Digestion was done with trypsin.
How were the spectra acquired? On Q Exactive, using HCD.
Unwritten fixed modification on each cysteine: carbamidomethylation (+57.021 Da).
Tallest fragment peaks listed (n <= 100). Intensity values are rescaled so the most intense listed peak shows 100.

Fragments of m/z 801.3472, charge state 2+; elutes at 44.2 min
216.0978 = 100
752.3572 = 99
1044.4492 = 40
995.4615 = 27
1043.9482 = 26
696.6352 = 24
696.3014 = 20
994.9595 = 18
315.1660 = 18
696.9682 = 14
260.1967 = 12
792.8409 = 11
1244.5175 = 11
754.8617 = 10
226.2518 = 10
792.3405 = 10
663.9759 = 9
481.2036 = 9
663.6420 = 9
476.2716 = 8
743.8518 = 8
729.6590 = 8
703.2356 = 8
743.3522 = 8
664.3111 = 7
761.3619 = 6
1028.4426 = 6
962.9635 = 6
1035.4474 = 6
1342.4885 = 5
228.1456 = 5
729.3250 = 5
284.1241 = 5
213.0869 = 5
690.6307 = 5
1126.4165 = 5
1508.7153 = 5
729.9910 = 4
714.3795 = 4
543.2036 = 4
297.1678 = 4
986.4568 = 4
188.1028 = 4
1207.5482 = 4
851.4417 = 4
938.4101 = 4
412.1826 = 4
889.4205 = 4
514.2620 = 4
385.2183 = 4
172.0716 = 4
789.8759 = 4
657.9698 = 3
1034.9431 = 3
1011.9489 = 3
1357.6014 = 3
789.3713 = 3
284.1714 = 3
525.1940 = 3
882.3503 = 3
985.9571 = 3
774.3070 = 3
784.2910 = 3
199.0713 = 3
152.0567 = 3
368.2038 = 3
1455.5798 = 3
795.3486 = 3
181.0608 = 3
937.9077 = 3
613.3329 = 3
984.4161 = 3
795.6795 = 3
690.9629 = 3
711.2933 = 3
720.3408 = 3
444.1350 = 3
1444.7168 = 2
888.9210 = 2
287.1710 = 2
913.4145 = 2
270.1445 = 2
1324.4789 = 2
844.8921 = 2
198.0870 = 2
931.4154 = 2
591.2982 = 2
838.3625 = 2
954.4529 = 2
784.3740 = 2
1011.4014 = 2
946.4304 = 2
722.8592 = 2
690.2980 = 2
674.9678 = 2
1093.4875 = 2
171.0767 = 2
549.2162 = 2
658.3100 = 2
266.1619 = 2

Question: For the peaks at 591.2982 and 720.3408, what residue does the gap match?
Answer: Subtraction gives 129.0426, which matches the residue mass of glutamate (E) (129.0426).

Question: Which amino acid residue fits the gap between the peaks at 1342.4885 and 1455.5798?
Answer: Subtraction gives 113.0913, which matches the residue mass of leucine or isoleucine (L/I) (113.0841).

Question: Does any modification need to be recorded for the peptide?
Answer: Yes, list phosphorylation on S3.

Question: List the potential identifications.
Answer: RAS(+79.97)ATWEEDSEIK (confident, 99%)

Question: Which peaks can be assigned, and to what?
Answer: b2+ at 228.15 | y2+ at 260.20 | b3-H3PO4+ at 297.17 | b4-H3PO4+ at 368.20 | y4+ at 476.27 | b5-H2O+ at 549.22 | y5+ at 591.30 | y6+ at 720.34 | precursor-H3PO4++ at 752.36 | b7-H3PO4+ at 784.37 | precursor-H2O++ at 792.34 | precursor-H2O++ M+1 at 792.84 | b7+ at 882.35 | b8-H3PO4+ at 913.41 | b8+ at 1011.40 | b9-H3PO4+ at 1028.44 | b9+ at 1126.42 | y10+ at 1207.55 | b11-H3PO4+ at 1244.52 | b11-H2O+ at 1324.48 | b11+ at 1342.49 | b12-H3PO4+ at 1357.60 | b12+ at 1455.58

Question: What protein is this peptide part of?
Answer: Golgin candidate 1 (GC1, Q8S8N9), residues 611 to 623 (other genes whose proteins hold it: 3).

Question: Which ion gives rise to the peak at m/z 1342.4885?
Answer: m/z 1342.4885 corresponds to b11+, i.e. the first 11 residues (RASATWEEDSE), charge 1+.

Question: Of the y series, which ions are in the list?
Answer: y2, y4, y5, y6 and y10.